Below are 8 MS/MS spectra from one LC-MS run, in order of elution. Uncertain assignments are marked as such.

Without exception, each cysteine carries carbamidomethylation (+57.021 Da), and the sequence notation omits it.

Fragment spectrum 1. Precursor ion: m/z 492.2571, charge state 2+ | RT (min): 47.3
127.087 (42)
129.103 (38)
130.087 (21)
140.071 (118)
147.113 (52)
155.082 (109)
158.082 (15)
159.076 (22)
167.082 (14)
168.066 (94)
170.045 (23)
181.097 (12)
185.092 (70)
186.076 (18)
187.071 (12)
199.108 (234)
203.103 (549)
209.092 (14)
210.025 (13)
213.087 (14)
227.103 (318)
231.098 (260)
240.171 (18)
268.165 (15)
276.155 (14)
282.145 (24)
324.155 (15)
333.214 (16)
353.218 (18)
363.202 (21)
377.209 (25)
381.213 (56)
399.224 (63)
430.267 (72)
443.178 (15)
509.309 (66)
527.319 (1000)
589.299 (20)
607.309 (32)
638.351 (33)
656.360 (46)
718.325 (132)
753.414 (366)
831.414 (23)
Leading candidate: TEPEPPSVK (very strong, 99%)
Peak assignments:
y1-H2O 129.103
y1-NH3 130.087
y1 147.113
internal PS-H2O 167.082
internal PS 185.092
internal EP-CO 199.108
a2 203.103
internal EP-H2O 209.092
b2-H2O 213.087
internal EP 227.103
b2 231.098
internal PPS 282.145
internal PEP 324.155
y3 333.214
y7++ 377.209
internal PPSV 381.213
y4 430.267
y5-H2O 509.309
y5 527.319
internal PEPPSV 607.309
y6-H2O 638.351
y6 656.360
y7 753.414

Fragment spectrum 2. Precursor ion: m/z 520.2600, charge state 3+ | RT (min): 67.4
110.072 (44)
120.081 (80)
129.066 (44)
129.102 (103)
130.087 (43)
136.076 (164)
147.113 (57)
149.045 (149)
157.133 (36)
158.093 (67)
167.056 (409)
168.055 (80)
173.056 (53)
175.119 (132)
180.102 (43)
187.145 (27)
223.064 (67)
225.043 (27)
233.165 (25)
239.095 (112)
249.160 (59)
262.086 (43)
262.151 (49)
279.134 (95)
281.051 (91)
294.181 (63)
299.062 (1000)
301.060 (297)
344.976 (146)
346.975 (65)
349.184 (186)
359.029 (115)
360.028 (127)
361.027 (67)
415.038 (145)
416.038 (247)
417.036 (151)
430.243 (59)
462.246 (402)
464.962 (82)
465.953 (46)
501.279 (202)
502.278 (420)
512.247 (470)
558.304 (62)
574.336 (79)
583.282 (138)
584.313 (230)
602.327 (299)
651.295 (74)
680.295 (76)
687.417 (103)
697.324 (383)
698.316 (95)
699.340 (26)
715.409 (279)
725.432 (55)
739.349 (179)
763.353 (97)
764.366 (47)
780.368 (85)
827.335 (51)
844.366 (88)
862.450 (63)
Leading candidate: RTTAATLM[Oxidation]NAYSSR (very strong, 99%)
Peak assignments:
Y immonium 136.076
y1-NH3 158.093
y1 175.119
b3++ 180.102
y2 262.151
y3 349.184
b4 430.243
b5 501.279
y4 512.247
a6 574.336
y5 583.282
b6-H2O 584.313
b6 602.327
y6-NH3 680.295
a7 687.417
y6 697.324
b7 715.409
y7-CH4SO 780.368
y7-NH3 827.335
y7 844.366
b8 862.450

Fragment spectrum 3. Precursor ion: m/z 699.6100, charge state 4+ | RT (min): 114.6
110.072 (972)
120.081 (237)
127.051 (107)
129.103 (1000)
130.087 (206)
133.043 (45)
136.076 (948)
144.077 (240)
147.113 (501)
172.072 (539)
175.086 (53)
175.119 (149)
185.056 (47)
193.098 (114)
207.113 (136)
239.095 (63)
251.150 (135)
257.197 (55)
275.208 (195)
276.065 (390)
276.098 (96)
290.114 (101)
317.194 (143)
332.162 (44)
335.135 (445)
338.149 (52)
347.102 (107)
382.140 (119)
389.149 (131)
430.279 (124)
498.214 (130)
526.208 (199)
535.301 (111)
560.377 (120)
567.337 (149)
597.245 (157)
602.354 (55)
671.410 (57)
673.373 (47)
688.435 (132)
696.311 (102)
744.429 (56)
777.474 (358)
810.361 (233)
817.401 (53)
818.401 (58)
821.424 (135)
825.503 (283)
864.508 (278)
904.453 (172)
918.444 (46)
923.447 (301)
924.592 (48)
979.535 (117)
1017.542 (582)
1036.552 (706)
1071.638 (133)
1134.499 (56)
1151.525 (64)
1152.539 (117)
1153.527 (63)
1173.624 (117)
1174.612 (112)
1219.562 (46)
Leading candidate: NGYGFINRN[Deamidated]DTKEDVFVHQTAIKK (very weak, 30%); NGYGFIN[Deamidated]RNDTKEDVFVHQTAIKK (very weak, 30%); NGYGFINRNDTKEDVFVHQTAIKK selected as M+1 (very weak, 30%)
Peak assignments, assuming the first:
H immonium 110.072
F immonium 120.081
y1-H2O 129.103
y1-NH3 130.087
Y immonium 136.076
a2 144.077
y1 147.113
b2 172.072
y2-H2O 257.197
y2 275.208
b3 335.135
y5 560.377
y6-NH3 671.410
y6 688.435
y9 1071.638
b10-H2O 1134.499

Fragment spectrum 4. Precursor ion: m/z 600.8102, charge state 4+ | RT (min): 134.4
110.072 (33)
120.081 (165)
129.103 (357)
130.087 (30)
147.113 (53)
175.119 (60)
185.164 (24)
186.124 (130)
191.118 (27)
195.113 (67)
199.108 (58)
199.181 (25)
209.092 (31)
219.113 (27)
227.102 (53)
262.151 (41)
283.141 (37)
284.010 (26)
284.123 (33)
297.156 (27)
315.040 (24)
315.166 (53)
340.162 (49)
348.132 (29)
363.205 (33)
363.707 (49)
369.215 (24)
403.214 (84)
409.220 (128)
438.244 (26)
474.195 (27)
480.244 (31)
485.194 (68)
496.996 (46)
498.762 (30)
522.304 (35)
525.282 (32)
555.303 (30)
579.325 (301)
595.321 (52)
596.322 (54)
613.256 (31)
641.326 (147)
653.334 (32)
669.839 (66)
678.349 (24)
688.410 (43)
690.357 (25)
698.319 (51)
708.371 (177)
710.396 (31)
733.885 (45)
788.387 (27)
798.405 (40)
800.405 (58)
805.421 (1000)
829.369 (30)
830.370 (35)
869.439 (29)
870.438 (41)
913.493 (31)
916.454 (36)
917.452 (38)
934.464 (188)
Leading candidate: RRHEGFAAALGDGKEPEGIFSR (very strong, 99%)
Peak assignments:
H immonium 110.072
F immonium 120.081
y1 175.119
internal GK 186.124
internal FA-CO 191.118
internal EP-CO 199.108
internal EP-H2O 209.092
internal FA 219.113
internal EP 227.102
y2 262.151
internal PEG 284.123
internal GKE-H2O 297.156
internal GKE 315.166
y7++ 403.214
y3 409.220
b9++ 498.762
y4 522.304
b10++ 555.303
y5 579.325
b12++ 641.326
b13++ 669.839
y6-H2O 690.357
y6 708.371
b14++ 733.885
y7-NH3 788.387
b15++ 798.405
y16-H2O++ 800.405
y7 805.421
y8-H2O 916.454
y8-H2O isotope 917.452
y8 934.464

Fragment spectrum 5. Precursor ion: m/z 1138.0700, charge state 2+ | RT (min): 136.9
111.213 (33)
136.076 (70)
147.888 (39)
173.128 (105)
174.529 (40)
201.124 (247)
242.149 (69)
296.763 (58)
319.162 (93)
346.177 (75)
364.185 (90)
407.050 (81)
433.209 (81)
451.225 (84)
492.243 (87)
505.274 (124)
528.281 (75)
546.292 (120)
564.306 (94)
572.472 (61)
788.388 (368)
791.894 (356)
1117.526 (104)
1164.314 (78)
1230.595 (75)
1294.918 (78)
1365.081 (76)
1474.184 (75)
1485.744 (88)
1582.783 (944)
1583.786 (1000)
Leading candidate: TVYSLQPPSALSGGQPADTQTR selected as M+1 (strong, 85%); TVYSLQ[Deamidated]PPSALSGGQPADTQTR (very weak, 5%)
A deamidated peptide is hard to tell from a heavier isotope of the unmodified one.
Peak assignments, assuming the first:
Y immonium 136.076
a2 173.128
b2 201.124
internal LQ 242.149
b3-H2O 346.177
b3 364.185
b4-H2O 433.209
b4 451.225
internal YSLQ 492.243
y4 505.274
b5-H2O 546.292
b5 564.306
y7 788.388
y16++ 791.894
y11 1117.526
y12 1230.595
y15 1485.744
y16 1582.783
b16 1583.786

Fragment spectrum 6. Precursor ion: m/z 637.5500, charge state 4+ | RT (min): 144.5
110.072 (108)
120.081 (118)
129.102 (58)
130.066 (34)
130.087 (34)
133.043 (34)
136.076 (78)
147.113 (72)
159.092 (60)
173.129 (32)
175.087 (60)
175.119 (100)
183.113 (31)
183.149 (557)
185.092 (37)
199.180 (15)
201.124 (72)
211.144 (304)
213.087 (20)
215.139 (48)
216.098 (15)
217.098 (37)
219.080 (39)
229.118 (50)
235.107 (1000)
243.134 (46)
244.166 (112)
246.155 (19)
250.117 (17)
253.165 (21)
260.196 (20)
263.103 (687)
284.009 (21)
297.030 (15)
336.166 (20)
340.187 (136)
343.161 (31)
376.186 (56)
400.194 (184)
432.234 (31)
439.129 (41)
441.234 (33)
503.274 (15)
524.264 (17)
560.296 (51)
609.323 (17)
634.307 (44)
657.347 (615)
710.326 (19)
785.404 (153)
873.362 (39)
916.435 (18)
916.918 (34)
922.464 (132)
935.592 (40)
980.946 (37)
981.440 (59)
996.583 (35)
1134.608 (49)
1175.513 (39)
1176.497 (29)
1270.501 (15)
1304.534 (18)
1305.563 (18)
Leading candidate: DFLPLETTNNNN[Deamidated]NHHQPGAWAR (very weak, 20%); DFLPLETTN[Deamidated]NNNNHHQPGAWAR (very weak, 20%); DFLPLETTNN[Deamidated]NNNHHQPGAWAR (very weak, 20%); DFLPLETTNNN[Deamidated]NNHHQPGAWAR (very weak, 20%); other (very weak, 20%)
Same sequence; the site is what is uncertain.
Peak assignments, assuming the first:
H immonium 110.072
F immonium 120.081
W immonium 159.092
y1 175.119
internal LP-CO 183.149
internal LP 211.144
internal LE-CO 215.139
internal TN 216.098
a2 235.107
internal LE 243.134
y2 246.155
b2 263.103
internal PLE 340.187
b3 376.186
y3 432.234
internal PLET 441.234
y4 503.274
y5 560.296
y6 657.347
y7 785.404
y16++ 916.918
y8 922.464
y17++ 981.440

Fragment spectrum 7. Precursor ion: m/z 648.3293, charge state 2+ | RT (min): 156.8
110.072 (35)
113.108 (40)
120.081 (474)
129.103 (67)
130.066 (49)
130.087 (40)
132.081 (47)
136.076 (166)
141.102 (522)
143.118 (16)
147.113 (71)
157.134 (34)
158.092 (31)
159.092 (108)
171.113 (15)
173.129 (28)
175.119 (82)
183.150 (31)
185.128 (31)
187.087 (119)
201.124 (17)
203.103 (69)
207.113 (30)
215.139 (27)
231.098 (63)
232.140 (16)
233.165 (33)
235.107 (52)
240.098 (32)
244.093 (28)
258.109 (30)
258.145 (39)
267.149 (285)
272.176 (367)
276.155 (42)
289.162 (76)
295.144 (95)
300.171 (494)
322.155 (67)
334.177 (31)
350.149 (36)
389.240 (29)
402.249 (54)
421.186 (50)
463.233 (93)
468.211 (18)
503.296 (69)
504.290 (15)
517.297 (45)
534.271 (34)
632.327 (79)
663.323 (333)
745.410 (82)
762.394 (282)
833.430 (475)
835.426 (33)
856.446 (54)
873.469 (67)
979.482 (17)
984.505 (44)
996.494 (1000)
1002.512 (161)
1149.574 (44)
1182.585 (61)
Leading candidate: IWYAVCTIGGR (strong, 90%)
Peak assignments:
Y immonium 136.076
internal AV-CO 143.118
y1-NH3 158.092
W immonium 159.092
internal AV 171.113
y1 175.119
internal YA-CO 207.113
internal TI 215.139
y2 232.140
internal YA 235.107
a2 272.176
y3 289.162
b2 300.171
internal WY-CO 322.155
internal YAV 334.177
internal WY 350.149
y4 402.249
internal WYA 421.186
b3 463.233
y5 503.296
b4 534.271
y6 663.323
y7 762.394
y8 833.430
y9 996.494

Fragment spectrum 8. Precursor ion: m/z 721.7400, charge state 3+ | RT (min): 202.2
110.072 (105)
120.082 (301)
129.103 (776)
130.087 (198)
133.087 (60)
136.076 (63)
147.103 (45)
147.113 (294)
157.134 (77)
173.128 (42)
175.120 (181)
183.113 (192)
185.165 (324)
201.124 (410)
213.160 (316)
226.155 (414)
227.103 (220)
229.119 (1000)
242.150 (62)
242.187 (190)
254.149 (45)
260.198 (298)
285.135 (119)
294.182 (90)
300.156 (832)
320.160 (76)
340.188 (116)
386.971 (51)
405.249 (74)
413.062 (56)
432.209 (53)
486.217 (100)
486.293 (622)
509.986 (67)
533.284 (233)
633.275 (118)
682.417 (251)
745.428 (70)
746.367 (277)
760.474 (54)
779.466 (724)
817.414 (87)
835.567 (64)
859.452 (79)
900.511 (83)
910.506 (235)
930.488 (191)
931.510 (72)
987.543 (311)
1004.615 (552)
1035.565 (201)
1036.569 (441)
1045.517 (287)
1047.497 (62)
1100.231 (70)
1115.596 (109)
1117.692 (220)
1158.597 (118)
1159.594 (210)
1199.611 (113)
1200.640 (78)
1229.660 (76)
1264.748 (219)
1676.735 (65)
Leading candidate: LDALSNFHFIPKPPVPEIK selected as M+1 (strong, 90%)
Peak assignments:
H immonium 110.072
F immonium 120.082
y1-H2O 129.103
y1-NH3 130.087
y1 147.113
a2 201.124
internal PK 226.155
internal PE 227.103
b2 229.119
y2-H2O 242.187
y2 260.198
internal FH 285.135
internal PPV 294.182
b3 300.156
internal PEI 340.188
y4 486.293
y6 682.417
y7 779.466
y9 1004.615
b9 1045.517
y10 1117.692
b10 1158.597
b10 isotope 1159.594

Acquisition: The sample comes from Homo sapiens. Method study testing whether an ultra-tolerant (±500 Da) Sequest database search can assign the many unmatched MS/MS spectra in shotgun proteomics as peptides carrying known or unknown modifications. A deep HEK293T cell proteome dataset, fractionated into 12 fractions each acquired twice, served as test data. The sample: strain: HEK293T; material: cells; method: Q Exactive, data-dependent MS/MS. For digestion, trypsin was used. The spectra were recorded with HCD fragmentation.